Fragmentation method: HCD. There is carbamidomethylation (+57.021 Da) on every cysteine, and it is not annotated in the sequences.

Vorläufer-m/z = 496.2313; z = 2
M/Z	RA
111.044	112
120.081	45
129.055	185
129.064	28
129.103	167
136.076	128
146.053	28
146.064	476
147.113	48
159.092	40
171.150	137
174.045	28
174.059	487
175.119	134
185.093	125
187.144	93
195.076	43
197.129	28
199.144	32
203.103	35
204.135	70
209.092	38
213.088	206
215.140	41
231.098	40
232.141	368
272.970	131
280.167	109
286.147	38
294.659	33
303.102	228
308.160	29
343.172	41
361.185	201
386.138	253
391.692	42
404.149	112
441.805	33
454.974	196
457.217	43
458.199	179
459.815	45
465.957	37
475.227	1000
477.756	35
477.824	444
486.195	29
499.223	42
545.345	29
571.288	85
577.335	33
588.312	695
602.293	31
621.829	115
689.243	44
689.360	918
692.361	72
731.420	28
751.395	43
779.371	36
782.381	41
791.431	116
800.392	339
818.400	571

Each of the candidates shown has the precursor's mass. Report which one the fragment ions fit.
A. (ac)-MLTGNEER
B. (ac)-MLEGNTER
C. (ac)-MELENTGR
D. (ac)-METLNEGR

D; (ac)-METLNEGR.

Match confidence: confident, 99%
Ions assigned: y1 = 175.119; y2 = 232.141; y3 = 361.185; y4 = 475.227; y5 = 588.312; y5(2+) = 294.659; y6 = 689.360; y7 = 818.400; b1 = 174.059; b2 = 303.102; b3 = 404.149; y3-18 = 343.172; y4-18 = 457.217; y4-17 = 458.199; y5-17 = 571.288; y5-17(2+) = 286.147; y7-18 = 800.392; b3-18 = 386.138; b4-18 = 499.223; a1 = 146.064; int TL-28 = 187.144; int TL-18 = 197.129; int ET-28 = 203.103; int ET-18 = 213.088; int TL = 215.140; int ET = 231.098